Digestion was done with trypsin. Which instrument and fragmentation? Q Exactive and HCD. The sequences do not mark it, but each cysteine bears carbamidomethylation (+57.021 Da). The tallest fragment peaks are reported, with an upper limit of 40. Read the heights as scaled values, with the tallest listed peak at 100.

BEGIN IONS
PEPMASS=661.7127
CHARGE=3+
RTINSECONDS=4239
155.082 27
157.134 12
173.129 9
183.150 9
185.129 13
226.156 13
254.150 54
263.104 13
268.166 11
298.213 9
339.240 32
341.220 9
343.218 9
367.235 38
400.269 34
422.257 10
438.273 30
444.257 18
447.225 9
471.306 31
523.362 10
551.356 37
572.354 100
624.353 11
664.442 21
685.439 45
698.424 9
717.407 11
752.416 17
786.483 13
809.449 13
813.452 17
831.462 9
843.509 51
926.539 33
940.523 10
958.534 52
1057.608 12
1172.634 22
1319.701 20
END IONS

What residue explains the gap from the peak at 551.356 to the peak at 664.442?
That is a gap of 113.086, so it matches leucine or isoleucine (L/I) (residue mass 113.084).

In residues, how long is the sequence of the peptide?
19 residues.

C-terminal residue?
That is lysine (K).

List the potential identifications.
IPGVIALFDVDGTLTAPRK
ID confidence: 99%

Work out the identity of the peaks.
400.27 y3, 471.31 y4, 572.35 y5, 685.44 y6, 786.48 y7, 843.51 y8, 422.26 y8++, 958.53 y9, 1057.61 y10, 1172.63 y11, 1319.70 y12, 752.42 y14++, 268.17 b3, 367.24 b4, 551.36 b6, 664.44 b7, 926.54 b9, 940.52 y9-H2O, 183.15 a2, 339.24 a4, 523.36 a6, 155.08 internal PG, 157.13 internal IA-CO, 185.13 internal IA, 254.15 internal PGV, 263.10 internal FD, 298.21 internal IAL, 341.22 internal GVIA, 438.27 internal PGVIA, 447.23 internal ALFD